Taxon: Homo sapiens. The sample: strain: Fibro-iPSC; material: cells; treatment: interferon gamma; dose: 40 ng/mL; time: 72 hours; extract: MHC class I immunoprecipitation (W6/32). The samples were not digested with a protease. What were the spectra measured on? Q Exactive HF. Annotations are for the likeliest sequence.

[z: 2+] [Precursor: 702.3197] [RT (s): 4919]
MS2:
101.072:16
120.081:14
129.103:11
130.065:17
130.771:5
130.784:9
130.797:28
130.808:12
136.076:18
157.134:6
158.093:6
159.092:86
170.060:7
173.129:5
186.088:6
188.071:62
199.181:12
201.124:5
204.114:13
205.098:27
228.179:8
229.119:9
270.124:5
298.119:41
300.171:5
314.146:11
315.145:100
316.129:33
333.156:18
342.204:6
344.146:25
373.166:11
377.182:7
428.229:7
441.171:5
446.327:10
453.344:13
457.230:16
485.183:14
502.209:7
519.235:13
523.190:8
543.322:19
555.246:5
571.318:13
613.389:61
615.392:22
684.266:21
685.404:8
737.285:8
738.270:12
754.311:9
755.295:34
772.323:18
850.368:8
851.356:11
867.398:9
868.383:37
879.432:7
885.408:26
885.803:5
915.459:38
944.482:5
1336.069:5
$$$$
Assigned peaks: y1 (205.098); y2 (333.156); y3 (519.235); b2 (186.088); b3 (314.146); b8 (772.323); b9 (885.408); y2-18 (315.145); y2-17 (316.129); y3-17 (502.209); b7-17 (684.266); b8-18 (754.311); b8-17 (755.295); b9-18 (867.398); b9-17 (868.383); a2 (158.093); int(IWQ) (428.229); Imm-Q (101.072); Imm-W (159.092)
Suggested sequence: NAQNTDGAIWQW [99%]
Bonds covered: 6 of 11; Protein's organism: Homo sapiens; Observed mass: 1402.625 Da